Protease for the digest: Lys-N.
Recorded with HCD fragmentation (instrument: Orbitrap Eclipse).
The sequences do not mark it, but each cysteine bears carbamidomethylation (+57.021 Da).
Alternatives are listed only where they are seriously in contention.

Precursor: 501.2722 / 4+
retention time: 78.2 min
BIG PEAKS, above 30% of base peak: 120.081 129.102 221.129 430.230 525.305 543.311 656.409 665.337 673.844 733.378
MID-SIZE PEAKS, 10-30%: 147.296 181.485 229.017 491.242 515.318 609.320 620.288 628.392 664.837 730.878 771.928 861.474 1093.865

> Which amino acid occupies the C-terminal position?
The residue is serine (S).

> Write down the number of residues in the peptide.
17 residues.

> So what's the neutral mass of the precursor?
2001.060 Da, the result of (m/z minus 1.00728) times 4.

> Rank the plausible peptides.
KVDSLLENLEKIEKEQS (high)

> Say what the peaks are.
{"b4": 430.230, "y4": 491.242, "a5": 515.318, "b5-H2O": 525.305, "b5": 543.311, "y10(2+)": 609.320, "y5": 620.288, "b6": 656.409, "y11-H2O(2+)": 664.837, "y11-NH3(2+)": 665.337, "y11(2+)": 673.844, "y6": 733.378, "y7": 861.474}

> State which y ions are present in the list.
y4, y5, y6, y7, y10 and y11.